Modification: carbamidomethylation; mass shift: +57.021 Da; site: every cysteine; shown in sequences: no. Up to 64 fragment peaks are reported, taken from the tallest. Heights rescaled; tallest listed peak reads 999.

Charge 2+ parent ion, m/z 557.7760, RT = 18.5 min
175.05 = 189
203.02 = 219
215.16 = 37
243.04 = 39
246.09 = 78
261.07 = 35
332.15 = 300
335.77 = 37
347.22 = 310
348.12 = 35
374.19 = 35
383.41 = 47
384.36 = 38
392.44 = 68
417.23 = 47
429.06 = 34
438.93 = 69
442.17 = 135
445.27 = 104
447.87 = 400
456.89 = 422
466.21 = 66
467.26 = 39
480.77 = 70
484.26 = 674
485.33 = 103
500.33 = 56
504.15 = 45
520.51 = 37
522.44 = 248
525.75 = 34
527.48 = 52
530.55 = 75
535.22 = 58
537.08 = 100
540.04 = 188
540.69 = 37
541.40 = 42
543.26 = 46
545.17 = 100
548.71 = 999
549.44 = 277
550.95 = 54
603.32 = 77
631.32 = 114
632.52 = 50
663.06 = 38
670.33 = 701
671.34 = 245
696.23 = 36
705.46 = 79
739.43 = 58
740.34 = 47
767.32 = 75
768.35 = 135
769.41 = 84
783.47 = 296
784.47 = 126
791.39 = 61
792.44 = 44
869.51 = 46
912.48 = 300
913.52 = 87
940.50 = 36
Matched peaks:
| m/z | ion |
|---|---|
| 175.05 | a2 or y1 |
| 203.02 | b2 |
| 246.09 | y2 |
| 332.15 | b3 |
| 335.77 | y5²⁺ |
| 347.22 | y3 |
| 417.23 | a4 |
| 445.27 | b4 |
| 447.87 | y7-H2O²⁺ |
| 456.89 | y7²⁺ |
| 466.21 | y4-H2O |
| 484.26 | y4 |
| 485.33 | y4 M+1 |
| 522.44 | y8²⁺ |
| 548.71 | precursor-H2O²⁺ |
| 603.32 | a5 |
| 631.32 | b5 |
| 670.33 | y5 |
| 671.34 | y5 M+1 |
| 768.35 | b6 |
| 769.41 | b6 M+1 |
| 783.47 | y6 |
| 784.47 | y6 M+1 |
| 869.51 | b7 |
| 912.48 | y7 |
| 913.52 | y7 M+1 |
| 940.50 | b8 |
Suggested sequence: AMELWHTAR, secure, 99%
PTMs: none
Chemical formula: C49H75N15O13S
Calculated mass: 1113.5389 Da
Error: -1.3 ppm
Cleavages seen: 8 of 8
Protein match: Pentacotripeptide-repeat region of PRORP domain-containing protein (Tb08.11J15.790, Q57YK5)
Precursor neutral mass: 1113.537 Da
Residues whose order the peaks leave open: none

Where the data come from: The material is from Trypanosoma brucei brucei TREU927. Conditions of this sample: strain: TREU927; material: affinity-purified mitoribosomal small subunit assembly intermediate. Protease for the digest: trypsin. The experiment used LTQ Orbitrap Elite as its mass spectrometer. Low-resolution MS/MS; allow 0.5 m/z on fragment masses.